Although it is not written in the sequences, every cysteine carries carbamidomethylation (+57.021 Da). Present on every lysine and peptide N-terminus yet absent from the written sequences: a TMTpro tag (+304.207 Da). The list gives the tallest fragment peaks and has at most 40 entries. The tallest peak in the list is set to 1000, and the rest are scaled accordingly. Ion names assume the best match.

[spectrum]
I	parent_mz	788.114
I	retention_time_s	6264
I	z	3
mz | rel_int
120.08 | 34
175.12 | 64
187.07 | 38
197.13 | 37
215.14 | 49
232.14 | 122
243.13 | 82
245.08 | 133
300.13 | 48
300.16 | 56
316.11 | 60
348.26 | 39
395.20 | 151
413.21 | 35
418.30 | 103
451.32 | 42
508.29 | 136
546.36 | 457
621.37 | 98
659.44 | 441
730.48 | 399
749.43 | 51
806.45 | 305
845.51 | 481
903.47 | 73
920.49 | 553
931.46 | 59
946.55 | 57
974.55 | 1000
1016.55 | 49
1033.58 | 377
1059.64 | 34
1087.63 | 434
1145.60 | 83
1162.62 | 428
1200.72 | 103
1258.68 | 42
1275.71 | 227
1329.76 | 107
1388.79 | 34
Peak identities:
175.12 → y1
187.07 → internal AD
215.14 → internal EL-CO
232.14 → y2
243.13 → internal EL
245.08 → internal DE
300.13 → internal NGQ
300.16 → internal IAD
316.11 → internal ADE
395.20 → y3
413.21 → internal INGQ
418.30 → b1
508.29 → y4
546.36 → b2
621.37 → y5
659.44 → b3
730.48 → b4
749.43 → y6
806.45 → y7
845.51 → b5
903.47 → y8-NH3
920.49 → y8
946.55 → a6
974.55 → b6
1016.55 → y9-NH3
1033.58 → y9
1059.64 → a7
1087.63 → b7
1145.60 → y10-NH3
1162.62 → y10
1200.72 → b8
1258.68 → y11-NH3
1275.71 → y11
1329.76 → b9
1388.79 → y12
Matches:
* LQIADELLEINGQILYGR - 99%
Modified residues: only the fixed ones | Molecular formula: C100[13C]7H177N25[15N]2O32 | Bond coverage: 17 of 17 | Protein's organism: Rattus norvegicus | Neutral mass: 2361.320 Da | Residues whose order the peaks leave open: none

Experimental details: Sample source (organism): Rattus norvegicus. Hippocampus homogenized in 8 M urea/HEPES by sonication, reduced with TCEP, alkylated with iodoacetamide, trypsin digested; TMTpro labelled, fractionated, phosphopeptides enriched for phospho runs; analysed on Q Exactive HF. The peptides result from digestion with trypsin. The data come from Q Exactive HF.